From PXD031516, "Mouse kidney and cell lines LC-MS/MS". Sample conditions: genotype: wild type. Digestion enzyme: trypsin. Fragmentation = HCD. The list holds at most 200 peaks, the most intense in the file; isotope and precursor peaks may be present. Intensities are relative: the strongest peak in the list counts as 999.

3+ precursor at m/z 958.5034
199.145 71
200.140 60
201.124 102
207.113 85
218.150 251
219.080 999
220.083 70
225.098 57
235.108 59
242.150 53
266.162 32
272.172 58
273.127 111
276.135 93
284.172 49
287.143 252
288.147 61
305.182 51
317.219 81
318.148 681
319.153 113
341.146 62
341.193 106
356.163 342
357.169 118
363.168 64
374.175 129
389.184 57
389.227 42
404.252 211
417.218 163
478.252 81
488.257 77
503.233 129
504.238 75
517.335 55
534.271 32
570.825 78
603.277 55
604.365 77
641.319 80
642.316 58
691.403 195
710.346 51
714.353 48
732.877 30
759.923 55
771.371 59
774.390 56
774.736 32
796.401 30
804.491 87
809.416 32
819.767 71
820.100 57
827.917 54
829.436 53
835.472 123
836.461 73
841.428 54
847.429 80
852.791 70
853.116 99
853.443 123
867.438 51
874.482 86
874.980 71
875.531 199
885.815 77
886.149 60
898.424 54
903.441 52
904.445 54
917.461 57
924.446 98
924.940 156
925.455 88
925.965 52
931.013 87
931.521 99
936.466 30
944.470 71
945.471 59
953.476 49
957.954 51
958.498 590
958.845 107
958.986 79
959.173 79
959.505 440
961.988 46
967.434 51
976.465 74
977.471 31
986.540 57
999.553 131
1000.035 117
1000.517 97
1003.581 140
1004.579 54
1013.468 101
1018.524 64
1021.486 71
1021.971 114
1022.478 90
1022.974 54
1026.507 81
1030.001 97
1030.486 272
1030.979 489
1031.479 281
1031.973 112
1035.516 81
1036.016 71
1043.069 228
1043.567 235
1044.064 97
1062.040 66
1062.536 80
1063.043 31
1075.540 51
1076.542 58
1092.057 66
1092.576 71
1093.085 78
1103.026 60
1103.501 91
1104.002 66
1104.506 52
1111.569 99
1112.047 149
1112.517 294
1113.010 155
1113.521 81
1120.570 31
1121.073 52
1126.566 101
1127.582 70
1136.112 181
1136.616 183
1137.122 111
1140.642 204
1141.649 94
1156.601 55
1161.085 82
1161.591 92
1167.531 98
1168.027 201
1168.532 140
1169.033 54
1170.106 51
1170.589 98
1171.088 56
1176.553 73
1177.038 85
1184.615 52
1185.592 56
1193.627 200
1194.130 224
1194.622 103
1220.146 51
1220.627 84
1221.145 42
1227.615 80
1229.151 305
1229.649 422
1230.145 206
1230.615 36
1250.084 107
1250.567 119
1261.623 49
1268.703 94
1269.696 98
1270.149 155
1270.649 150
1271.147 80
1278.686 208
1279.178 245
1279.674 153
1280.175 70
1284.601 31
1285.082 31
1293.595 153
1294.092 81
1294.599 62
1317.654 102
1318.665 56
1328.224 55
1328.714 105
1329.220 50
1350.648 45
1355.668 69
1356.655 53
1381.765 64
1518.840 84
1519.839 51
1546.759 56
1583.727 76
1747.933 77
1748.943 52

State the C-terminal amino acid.
Lysine, written K.

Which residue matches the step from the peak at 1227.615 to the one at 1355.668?
Measured gap 128.053 versus residue mass 128.059: a match to glutamine (Q).

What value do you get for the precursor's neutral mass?
First m/z − 1.00728, then × 3: 2872.488 Da.

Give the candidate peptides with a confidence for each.
SMVVADSVSHITQHLQHQALSSISVAK
Confidence: 0.99

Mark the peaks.
219.08 = b2; 318.15 = b3; 1229.65 = y23²⁺ 13C; 1229.15 = y23²⁺; 218.15 = y2; 1279.18 = y24²⁺ 13C; 1043.57 = y19²⁺ 13C; 1043.07 = y19²⁺; 1194.13 = y22²⁺ 13C; 404.25 = y4; 1278.69 = y24²⁺; 1230.15 = y23²⁺ 13C2; 1140.64 = y11; 1193.63 = y22²⁺; 875.53 = y9; 691.40 = y7; 1136.62 = y21²⁺ 13C; 1136.11 = y21²⁺; 417.22 = b4; 1270.15 = b24-H2O²⁺; 1279.67 = y24²⁺ 13C2; 1270.65 = b24-H2O²⁺ 13C; 1003.58 = y10; 999.55 = y18²⁺; 319.15 = b3 13C; 1137.12 = y21²⁺ 13C2; 1328.71 = y25²⁺ 13C; 1194.62 = y22²⁺ 13C2; 201.12 = y2-NH3; 1013.47 = b10; 1126.57 = b11; 931.52 = y17²⁺ 13C; 1170.59 = b22-NH3²⁺; 1269.70 = y24-H2O²⁺; 1044.06 = y19²⁺ 13C2; 1268.70 = y12; 1141.65 = y11 13C; 804.49 = y8; 931.01 = y17²⁺; 874.48 = y16²⁺; 1518.84 = y14; 1220.63 = y23-NH3²⁺; 1035.52 = b19²⁺; 1026.51 = b19-H2O²⁺; 317.22 = y3; 1227.62 = b12; 1271.15 = b24-H2O²⁺ 13C2; 570.83 = y11²⁺; 1747.93 = y16; 885.82 = y25³⁺; 604.37 = y6; 488.26 = b5; 199.15 = internal-VV; 874.98 = y16²⁺ 13C; 1036.02 = b19²⁺ 13C; 220.08 = b2 13C; 1280.18 = y24²⁺ 13C3; 852.79 = y24³⁺; 1355.67 = b13; 1092.06 = b20²⁺; 1381.77 = y13; 200.14 = y2-H2O; 886.15 = y25³⁺ 13C; 771.37 = b8-H2O; 986.54 = y10-NH3; 225.10 = internal-SH; 1171.09 = b22-NH3²⁺ 13C; 517.34 = y5; 603.28 = b6; 759.92 = y14²⁺; 1328.22 = y25²⁺; 1004.58 = y10 13C; 242.15 = internal-LQ; 1184.62 = y22-H2O²⁺; 1748.94 = y16 13C; 1170.11 = b22-H2O²⁺; 1220.15 = y23-H2O²⁺; 867.44 = b16²⁺; 1519.84 = y14 13C; 1329.22 = y25²⁺ 13C2